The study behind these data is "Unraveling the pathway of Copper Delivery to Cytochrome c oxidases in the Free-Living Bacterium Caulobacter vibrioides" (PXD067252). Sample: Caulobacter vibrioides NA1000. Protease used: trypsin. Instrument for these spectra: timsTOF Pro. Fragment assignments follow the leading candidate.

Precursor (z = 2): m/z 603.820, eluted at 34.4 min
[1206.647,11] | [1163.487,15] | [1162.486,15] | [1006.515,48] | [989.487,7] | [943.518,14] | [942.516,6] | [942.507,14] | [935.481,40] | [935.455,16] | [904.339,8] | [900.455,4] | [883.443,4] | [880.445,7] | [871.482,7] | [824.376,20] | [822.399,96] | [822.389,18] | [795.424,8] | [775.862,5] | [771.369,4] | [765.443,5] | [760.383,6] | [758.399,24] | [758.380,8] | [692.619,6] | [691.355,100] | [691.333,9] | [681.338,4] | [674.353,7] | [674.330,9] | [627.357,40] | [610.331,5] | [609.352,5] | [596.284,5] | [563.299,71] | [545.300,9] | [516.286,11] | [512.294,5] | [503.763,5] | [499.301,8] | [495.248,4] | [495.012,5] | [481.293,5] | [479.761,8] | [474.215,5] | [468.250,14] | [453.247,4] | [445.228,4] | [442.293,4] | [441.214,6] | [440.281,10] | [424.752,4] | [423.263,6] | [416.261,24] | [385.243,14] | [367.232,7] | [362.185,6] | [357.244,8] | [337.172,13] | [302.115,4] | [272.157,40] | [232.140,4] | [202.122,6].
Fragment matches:
y_4: 416.261
y_5: 563.299
y_6: 691.355
y_7: 822.399
y_8: 935.481
y_8^2: 468.250
y_9: 1006.515
y_9^2: 503.763
b_3: 272.157
b_4: 385.243
b_5: 516.286
y_5-CH4SO: 499.301
y_6-CH4SO: 627.357
y_6-NH3: 674.330
y_7-CH4SO: 758.399
y_8-CH4SO: 871.482
y_9-CH4SO: 942.516
y_9-NH3: 989.487
y_9-NH3^2: 495.248
b_4-H2O: 367.232
Candidates, best first:
- SLALMQM[Oxidation]GAIR - confident, 99%
Elemental formula: C50H91N15O15S2 | Monoisotopic mass: 1205.6260 Da | Share of listed intensity explained: 63% | Cleavages seen: 6 of 10 | Observed mass: 1205.625 Da | Order not shown by the fragments: S1-L2, G8-R11